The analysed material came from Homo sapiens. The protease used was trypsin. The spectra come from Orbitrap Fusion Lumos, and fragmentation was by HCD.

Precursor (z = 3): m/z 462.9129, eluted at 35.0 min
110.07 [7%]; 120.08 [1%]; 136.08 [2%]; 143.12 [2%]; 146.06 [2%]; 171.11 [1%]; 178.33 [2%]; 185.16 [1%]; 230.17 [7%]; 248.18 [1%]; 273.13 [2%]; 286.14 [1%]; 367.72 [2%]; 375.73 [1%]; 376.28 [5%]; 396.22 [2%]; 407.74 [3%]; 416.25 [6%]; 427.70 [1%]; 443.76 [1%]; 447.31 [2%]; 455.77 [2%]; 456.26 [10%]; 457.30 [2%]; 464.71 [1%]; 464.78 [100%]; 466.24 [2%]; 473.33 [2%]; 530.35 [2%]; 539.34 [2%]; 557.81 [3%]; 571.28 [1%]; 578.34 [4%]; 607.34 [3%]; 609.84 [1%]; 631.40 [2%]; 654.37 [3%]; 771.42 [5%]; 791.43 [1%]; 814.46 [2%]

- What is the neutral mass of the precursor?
  1385.717 Da, from (m/z − 1.00728) × 3.

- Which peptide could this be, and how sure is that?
  (ac)-MVADPPRDSK(tmt), 99%

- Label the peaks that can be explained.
  - y1, 376.28
- y3, 578.34
- y4++, 367.72
- y5++, 416.25
- y6++, 464.78
- y8++, 557.81
- y9++, 607.34
- b2, 273.13
- y5-NH3, 814.46
- y5-NH3++, 407.74
- y6-H2O++, 455.77
- y6-NH3++, 456.26
- a1, 146.06
- internal VA-CO, 143.12
- internal VA, 171.11
- internal VAD, 286.14
- internal DPPR, 466.24
- tag ion, 230.17

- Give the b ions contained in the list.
  b2.

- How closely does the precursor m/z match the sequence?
  The error is -0.5 ppm, given a calculated m/z of 462.9131.

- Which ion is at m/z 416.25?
  That peak, m/z 416.25, is y5++: the last 5 residues (PRDSK), charge 2+.

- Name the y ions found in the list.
  y1, y3, y4, y5, y6, y8 and y9.